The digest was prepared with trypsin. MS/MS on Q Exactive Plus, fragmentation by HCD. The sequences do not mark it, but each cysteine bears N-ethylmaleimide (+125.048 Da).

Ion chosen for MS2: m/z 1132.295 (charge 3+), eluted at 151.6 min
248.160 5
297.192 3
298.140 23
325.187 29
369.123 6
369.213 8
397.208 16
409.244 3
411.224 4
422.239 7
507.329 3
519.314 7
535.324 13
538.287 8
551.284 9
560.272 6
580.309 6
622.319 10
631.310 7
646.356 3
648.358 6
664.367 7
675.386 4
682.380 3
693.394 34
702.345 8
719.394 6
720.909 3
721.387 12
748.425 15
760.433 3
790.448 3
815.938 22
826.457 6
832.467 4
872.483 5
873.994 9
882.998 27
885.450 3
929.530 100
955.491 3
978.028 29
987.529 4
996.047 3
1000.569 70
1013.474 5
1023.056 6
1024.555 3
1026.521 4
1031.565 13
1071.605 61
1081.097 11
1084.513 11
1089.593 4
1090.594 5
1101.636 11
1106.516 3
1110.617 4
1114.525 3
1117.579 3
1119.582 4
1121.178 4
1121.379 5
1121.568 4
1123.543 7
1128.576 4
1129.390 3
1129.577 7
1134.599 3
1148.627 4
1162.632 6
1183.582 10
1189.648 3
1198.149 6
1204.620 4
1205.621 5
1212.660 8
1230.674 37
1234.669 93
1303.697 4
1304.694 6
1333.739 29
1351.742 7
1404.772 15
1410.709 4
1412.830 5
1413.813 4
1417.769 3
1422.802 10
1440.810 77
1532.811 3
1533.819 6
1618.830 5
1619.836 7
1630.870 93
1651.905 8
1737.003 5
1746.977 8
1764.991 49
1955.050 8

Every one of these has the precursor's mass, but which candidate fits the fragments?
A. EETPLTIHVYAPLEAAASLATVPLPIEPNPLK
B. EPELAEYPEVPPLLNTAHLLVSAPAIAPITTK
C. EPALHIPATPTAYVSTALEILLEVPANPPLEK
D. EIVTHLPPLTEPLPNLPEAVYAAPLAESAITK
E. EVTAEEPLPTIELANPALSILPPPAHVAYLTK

Choice D (EIVTHLPPLTEPLPNLPEAVYAAPLAESAITK).

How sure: 99%
Peaks accounted for:
248.160	y2
519.314	y5
648.358	y6
719.394	y7
929.530	y9
1071.605	y11
1234.669	y12
1333.739	y13
1404.772	y14
1533.819	y15
1630.870	y16
815.938	y16(2+)
872.483	y17(2+)
1955.050	y19
978.028	y19(2+)
1351.742	y26(2+)
580.309	b5
693.394	b6
790.448	b7
1101.636	b10
1230.674	b11
664.367	b12(2+)
1440.810	b13
720.909	b13(2+)
1651.905	b15
826.457	b15(2+)
1764.991	b16
882.998	b16(2+)
996.047	b18(2+)
1031.565	b19(2+)
1081.097	b20(2+)
1162.632	b21(2+)
1198.149	b22(2+)
675.386	b6-H2O
1212.660	b11-H2O
1422.802	b13-H2O
760.433	b14-H2O(2+)
1746.977	b16-H2O
873.994	b16-H2O(2+)
987.529	b18-NH3(2+)
1023.056	b19-NH3(2+)
1189.648	b22-NH3(2+)
1737.003	a16
298.140	internal PEA
325.187	internal LPN
397.208	internal PEAV
409.244	internal PPLT
411.224	internal LPEA
422.239	internal PLPN
535.324	internal PLPNL
538.287	internal PPLTE
551.284	internal PNLPE
560.272	internal PEAVY
622.319	internal PNLPEA
631.310	internal PEAVYA